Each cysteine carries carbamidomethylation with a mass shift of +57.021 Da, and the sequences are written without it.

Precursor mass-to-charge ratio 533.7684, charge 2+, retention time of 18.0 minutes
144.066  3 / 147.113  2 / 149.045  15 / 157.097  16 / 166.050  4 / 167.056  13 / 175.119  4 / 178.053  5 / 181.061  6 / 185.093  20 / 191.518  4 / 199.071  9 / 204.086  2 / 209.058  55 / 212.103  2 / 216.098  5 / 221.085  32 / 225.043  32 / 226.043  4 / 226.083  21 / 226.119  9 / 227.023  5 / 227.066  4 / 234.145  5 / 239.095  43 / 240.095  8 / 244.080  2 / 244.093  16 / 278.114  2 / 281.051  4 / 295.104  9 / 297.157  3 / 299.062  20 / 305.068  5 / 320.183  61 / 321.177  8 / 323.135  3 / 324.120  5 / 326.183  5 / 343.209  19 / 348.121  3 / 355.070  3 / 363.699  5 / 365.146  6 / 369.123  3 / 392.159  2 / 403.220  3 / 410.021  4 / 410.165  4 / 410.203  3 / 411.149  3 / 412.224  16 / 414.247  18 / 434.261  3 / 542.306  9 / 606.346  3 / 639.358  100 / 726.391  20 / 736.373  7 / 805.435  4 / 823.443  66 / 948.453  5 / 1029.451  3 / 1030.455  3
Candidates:
* ENPSPQAPAR (confidence 99%)
Calculated monoisotopic mass: 1065.5203 Da; Error: +1.8 ppm; Matched intensity: 56%; Backbone bonds with an ion: 7 of 9; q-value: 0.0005; From protein: ProSAAS (Pcsk1n, Q9QXV0); Measured neutral mass: 1065.522 Da; Peptide ends: one end was not made by the enzyme
Peak labels:
144.066  3 [unknown] / 147.113  2 [unknown] / 149.045  15 [unknown] / 157.097  16 [PS-CO internal] / 166.050  4 [unknown] / 167.056  13 [unknown] / 175.119  4 [y1] / 178.053  5 [unknown] / 181.061  6 [unknown] / 185.093  20 [PS internal] / 191.518  4 [unknown] / 199.071  9 [unknown] / 204.086  2 [unknown] / 209.058  55 [unknown] / 212.103  2 [NP internal] / 216.098  5 [a2] / 221.085  32 [unknown] / 225.043  32 [unknown] / 226.043  4 [unknown] / 226.083  21 [b2-H2O] / 226.119  9 [PQ internal] / 227.023  5 [unknown] / 227.066  4 [b2-NH3] / 234.145  5 [unknown] / 239.095  43 [unknown] / 240.095  8 [unknown] / 244.080  2 [unknown] / 244.093  16 [b2] / 278.114  2 [unknown] / 281.051  4 [unknown] / 295.104  9 [unknown] / 297.157  3 [PQA internal] / 299.062  20 [unknown] / 305.068  5 [unknown] / 320.183  61 [y6 2+] / 321.177  8 [unknown] / 323.135  3 [b3-H2O] / 324.120  5 [b3-NH3] / 326.183  5 [y3-NH3] / 343.209  19 [y3] / 348.121  3 [unknown] / 355.070  3 [unknown] / 363.699  5 [y7 2+] / 365.146  6 [unknown] / 369.123  3 [unknown] / 392.159  2 [unknown] / 403.220  3 [y8-H2O 2+] / 410.021  4 [unknown] / 410.165  4 [b4-H2O] / 410.203  3 [PSPQ internal] / 411.149  3 [b4-NH3] / 412.224  16 [y8 2+] / 414.247  18 [y4] / 434.261  3 [unknown] / 542.306  9 [y5] / 606.346  3 [unknown] / 639.358  100 [y6] / 726.391  20 [y7] / 736.373  7 [unknown] / 805.435  4 [y8-H2O] / 823.443  66 [y8] / 948.453  5 [unknown] / 1029.451  3 [unknown] / 1030.455  3 [unknown]

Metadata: The biological source of the sample is Mus musculus. Sample details: material: cerebrospinal fluid. Protease for the digest: trypsin. The mass spectrometer used was Q Exactive HF, with HCD as the fragmentation method.